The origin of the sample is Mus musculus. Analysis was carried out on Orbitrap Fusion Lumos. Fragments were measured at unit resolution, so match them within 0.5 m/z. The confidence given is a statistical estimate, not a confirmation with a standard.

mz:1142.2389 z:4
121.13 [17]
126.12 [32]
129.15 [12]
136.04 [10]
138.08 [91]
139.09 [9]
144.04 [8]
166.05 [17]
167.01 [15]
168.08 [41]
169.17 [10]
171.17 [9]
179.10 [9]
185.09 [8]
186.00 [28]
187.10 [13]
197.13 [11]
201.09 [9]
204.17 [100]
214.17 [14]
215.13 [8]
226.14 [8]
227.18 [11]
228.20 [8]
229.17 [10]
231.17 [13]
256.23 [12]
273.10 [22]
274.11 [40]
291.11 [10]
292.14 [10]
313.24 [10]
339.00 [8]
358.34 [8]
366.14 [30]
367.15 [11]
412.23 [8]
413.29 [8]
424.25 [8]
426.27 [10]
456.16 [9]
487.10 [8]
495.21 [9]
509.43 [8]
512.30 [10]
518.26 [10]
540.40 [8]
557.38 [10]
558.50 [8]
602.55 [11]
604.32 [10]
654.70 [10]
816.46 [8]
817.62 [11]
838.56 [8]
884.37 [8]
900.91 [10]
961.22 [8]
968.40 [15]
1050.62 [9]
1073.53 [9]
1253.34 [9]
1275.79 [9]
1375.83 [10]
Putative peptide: unknown
Measured neutral mass: 4564.926 Da